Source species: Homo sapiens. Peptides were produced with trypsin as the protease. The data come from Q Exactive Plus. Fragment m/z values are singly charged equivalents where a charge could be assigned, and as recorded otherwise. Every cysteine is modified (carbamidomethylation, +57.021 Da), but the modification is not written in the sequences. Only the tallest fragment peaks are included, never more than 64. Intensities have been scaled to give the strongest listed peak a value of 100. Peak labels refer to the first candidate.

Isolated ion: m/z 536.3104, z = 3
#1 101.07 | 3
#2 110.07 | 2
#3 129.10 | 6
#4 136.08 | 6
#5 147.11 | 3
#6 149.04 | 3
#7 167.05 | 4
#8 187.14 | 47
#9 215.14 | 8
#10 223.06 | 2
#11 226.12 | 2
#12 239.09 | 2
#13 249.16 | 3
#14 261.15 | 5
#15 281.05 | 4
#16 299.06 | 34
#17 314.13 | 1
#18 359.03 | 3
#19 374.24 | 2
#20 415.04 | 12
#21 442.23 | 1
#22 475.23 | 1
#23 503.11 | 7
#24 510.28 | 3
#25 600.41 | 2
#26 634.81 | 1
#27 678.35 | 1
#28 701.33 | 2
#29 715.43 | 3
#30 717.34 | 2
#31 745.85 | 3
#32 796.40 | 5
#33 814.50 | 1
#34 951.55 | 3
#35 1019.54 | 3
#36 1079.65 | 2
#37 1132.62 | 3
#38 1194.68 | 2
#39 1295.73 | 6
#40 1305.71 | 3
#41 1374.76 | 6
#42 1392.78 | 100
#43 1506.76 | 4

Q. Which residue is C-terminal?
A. Lysine, written K.

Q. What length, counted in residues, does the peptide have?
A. It has 14 residues.

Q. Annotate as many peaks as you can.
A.
  110.07 Imm-H
  129.10 y1-H2O
  147.11 y1
  187.14 a2
  215.14 b2
  261.15 y2
  314.13 PTD internal
  374.24 y3
  442.23 PTDK internal
  600.41 y5
  715.43 y6
  814.50 y7
  951.55 y8
  1079.65 y9
  1194.68 y10
  1295.73 y11
  1374.76 y12-H2O
  1392.78 y12

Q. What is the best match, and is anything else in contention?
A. TIPTDKHVDLLINK
Conf.: firm, 99%

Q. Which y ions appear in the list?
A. y1, y2, y3, y5, y6, y7, y8, y9, y10, y11 and y12.